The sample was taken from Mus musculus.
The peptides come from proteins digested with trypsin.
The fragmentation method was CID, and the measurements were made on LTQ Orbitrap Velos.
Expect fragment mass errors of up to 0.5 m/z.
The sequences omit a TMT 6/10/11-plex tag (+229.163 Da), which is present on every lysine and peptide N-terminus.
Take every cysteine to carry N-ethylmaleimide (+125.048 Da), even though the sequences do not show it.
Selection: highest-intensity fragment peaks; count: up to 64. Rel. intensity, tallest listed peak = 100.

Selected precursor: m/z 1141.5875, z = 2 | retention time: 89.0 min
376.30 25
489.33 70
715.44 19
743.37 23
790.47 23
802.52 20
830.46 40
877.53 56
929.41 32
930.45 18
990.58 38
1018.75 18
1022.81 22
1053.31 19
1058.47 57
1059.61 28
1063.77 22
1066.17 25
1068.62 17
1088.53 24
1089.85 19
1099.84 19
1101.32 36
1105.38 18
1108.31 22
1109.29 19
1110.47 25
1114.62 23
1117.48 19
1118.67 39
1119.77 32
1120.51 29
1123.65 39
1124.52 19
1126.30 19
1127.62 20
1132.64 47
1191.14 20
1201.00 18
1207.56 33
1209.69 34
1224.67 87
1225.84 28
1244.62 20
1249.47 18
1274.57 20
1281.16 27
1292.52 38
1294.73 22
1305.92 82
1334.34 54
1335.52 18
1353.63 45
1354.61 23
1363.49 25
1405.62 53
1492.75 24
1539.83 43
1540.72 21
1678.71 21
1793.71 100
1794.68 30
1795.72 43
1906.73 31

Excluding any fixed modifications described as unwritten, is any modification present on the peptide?
No, none.

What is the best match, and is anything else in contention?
{"GECVSVESFISGEDIK": "confident"}

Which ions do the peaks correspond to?
b14 1793.71, y9 1224.67, y2 489.33, b7 1058.47, y6 877.53, b10 1405.62, p-18^2 1132.64, y10 1353.63, y12 1539.83, b5 830.46, b9 1292.52, y7 990.58, b6 929.41, b15 1906.73, b14 isotope 1794.68, y8-17 1120.51, y9 isotope 1225.84, b7 isotope 1059.61, y1 376.30, b11 1492.75, y5 790.47, b4 743.37, y10 isotope 1354.61, b13 1678.71, y12 isotope 1540.72, b9-18 1274.57, a8 1117.48, y4-18 or a4 715.44, b6 isotope 930.45

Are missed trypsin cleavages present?
No, none.